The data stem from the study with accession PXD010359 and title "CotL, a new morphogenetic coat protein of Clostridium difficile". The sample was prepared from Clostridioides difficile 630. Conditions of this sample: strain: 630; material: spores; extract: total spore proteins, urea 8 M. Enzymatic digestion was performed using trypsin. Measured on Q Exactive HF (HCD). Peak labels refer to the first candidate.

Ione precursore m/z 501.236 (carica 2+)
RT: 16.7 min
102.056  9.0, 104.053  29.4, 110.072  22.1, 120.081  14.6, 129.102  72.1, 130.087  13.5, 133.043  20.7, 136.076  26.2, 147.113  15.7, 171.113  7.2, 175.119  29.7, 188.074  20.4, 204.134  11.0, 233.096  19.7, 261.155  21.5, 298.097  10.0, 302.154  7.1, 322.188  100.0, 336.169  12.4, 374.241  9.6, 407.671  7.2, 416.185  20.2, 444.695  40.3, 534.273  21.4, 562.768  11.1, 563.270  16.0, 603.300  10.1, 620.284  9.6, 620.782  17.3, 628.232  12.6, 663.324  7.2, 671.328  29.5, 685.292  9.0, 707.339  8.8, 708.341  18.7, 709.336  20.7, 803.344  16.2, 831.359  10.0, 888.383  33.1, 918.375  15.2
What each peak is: 147.113 (y1) | 204.134 (y2) | 261.155 (y3) | 374.241 (y4) | 534.273 (y5) | 671.328 (y6) | 336.169 (y6^2+) | 831.359 (y7) | 416.185 (y7^2+) | 888.383 (y8) | 444.695 (y8^2+) | 171.113 (b2) | 628.232 (b5) | 129.102 (y1-H2O) | 130.087 (y1-NH3) | 407.671 (y7-NH3^2+) | 110.072 (H immonium) | 133.043 (C(cam) immonium)
Candidates:
  IGC[Carbamidomethyl]HC[Carbamidomethyl]LGGK 99%
PTMs: carbamidomethylation on C3 and carbamidomethylation on C5 | Monoisotopic mass: 1000.4583 Da | Neutral mass: 1000.457 Da